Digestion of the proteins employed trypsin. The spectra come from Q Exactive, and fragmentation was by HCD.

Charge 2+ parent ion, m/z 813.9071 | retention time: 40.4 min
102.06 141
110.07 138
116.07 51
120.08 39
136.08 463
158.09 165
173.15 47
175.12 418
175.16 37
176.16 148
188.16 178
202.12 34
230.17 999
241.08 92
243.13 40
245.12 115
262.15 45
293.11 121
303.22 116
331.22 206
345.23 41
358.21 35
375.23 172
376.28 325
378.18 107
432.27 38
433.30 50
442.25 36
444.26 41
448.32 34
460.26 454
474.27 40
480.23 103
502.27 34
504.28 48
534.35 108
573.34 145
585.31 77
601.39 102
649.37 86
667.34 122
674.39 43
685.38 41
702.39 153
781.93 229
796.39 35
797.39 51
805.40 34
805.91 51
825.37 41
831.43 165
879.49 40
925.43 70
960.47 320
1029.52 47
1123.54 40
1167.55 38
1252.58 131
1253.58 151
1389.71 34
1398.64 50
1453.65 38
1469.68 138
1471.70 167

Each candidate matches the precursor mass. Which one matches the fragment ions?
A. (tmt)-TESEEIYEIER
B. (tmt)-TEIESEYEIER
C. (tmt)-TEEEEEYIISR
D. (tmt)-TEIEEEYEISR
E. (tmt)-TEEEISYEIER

Select D ((tmt)-TEIEEEYEISR).

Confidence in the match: 99%
Identified fragments:
mz,ion
175.12,y1 +R
262.15,y2 +S
375.23,y3 +I
504.28,y4 +E
667.34,y5 +Y
796.39,y6 +E
925.43,y7 +E
1167.55,y9 +IE
331.22,b1 +(tmt)-T
460.26,b2 +E
573.34,b3 +I
702.39,b4 +E
831.43,b5 +E
960.47,b6 +E
1123.54,b7 +Y
1252.58,b8 +E
158.09,y1-NH3
245.12,y2-NH3
358.21,y3-NH3
442.25,b2-H2O
303.22,a1
432.27,a2
674.39,a4
243.13,int(EI)
293.11,int(EY)
102.06,immonium E
136.08,immonium Y
230.17,whole tag
1253.58,b8 13C